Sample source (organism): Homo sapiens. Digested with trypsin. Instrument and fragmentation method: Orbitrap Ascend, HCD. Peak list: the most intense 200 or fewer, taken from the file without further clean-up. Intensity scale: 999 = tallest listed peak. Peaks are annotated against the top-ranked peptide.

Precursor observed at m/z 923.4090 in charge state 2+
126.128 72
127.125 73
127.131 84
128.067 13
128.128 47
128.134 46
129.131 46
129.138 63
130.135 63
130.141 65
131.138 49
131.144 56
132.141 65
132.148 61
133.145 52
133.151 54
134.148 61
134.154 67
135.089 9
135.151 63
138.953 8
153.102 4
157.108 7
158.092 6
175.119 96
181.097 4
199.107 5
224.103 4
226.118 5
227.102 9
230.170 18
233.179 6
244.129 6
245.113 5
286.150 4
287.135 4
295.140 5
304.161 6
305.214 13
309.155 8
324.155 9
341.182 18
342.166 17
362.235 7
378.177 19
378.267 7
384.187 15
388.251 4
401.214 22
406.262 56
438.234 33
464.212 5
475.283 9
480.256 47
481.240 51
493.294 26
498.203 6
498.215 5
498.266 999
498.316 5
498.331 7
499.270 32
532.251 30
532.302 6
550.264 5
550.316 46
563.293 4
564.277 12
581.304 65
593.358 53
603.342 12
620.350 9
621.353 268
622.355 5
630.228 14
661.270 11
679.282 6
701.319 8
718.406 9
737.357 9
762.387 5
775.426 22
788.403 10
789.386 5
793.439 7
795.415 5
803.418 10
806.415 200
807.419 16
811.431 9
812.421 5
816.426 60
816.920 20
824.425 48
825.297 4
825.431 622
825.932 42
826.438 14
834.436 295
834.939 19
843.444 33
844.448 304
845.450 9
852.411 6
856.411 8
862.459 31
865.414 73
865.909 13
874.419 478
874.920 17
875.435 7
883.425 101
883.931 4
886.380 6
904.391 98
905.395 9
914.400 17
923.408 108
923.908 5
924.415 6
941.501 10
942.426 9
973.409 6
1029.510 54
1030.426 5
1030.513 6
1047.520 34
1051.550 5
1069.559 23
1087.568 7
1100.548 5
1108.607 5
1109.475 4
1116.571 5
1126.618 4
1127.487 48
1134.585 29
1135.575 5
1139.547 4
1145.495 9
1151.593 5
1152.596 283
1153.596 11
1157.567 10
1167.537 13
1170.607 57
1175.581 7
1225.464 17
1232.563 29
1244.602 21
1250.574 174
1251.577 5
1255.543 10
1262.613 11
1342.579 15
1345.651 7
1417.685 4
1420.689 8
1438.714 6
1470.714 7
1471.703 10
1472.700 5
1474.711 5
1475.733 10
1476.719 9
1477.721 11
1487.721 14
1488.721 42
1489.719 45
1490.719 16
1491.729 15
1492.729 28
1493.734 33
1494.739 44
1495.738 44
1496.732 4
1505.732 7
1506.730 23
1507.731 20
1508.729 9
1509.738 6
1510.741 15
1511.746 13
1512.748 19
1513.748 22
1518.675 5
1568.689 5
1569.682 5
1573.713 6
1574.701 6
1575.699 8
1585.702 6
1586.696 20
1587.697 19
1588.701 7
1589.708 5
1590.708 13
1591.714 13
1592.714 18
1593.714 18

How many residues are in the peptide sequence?
Residues: 14.

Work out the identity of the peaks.
y1 +R = 175.119, y2 +E = 304.161, y3 +P = 401.214, y4 +P = 498.266, y5 +T[Phospho] = 679.282, y7 +PQ = 904.391, y10 +PGS[Phospho] = 1225.464, b1 +[TMTpro]-T = 406.262, b2 +S = 493.294, b3 +G = 550.316, b4 +A = 621.353, b5 +P = 718.406, b6 +G = 775.426, b7 +S[Phospho] = 942.426, b9 +PQ = 1167.537, y1-H2O = 157.108, y1-NH3 = 158.092, y2-H2O = 286.150, y2-NH3 = 287.135, y3-NH3 = 384.187, y4-H2O = 480.256, y4-NH3 = 481.240, y5-H3PO4 = 581.304, y5-H2O = 661.270, y7-H3PO4 = 806.415, y7-H2O = 886.380, y8-H3PO4 = 973.409, y9-H3PO4 = 1030.426, y10-H3PO4 = 1127.487, y12-H3PO4 = 1255.543, y13-H3PO4 = 1342.579, b2-H2O = 475.283, b3-H2O = 532.302, b4-H2O = 603.342, b7-H3PO4 = 844.448, b8-H3PO4 = 941.501, b9-H3PO4 = 1069.559, b10-H3PO4 = 1250.574, b13-H3PO4 = 1573.713, a1 = 378.267, a4 = 593.358, a9 = 1139.547, precursor-H3PO4(2+) = 874.419, precursor-H2O(2+) = 914.400, precursor(2+) = 923.408, internal-PE-CO = 199.107, internal-PQ = 226.118, internal-PE = 227.102, internal-PPE = 324.155, cleaved tag = 305.214, reporter ion = 126.128, reporter ion = 127.125, reporter ion = 127.131, reporter ion = 128.128, reporter ion = 128.134, reporter ion = 129.131, reporter ion = 129.138, reporter ion = 130.135, reporter ion = 130.141, reporter ion = 131.138, reporter ion = 131.144, reporter ion = 132.141, reporter ion = 132.148, reporter ion = 133.145, reporter ion = 133.151, reporter ion = 134.148, reporter ion = 134.154, reporter ion = 135.151, y4+i = 499.270, b4+i = 622.355, y7-H3PO4+i = 807.419, b7-H3PO4+i = 845.450, precursor-H3PO4(2+)+i = 874.920, y7+i = 905.395, precursor(2+)+i = 923.908, precursor(2+)+2i = 924.415, b10-H3PO4+i = 1251.577

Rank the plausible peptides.
[TMTpro]-TSGAPGS[Phospho]PQT[Phospho]PPER - very high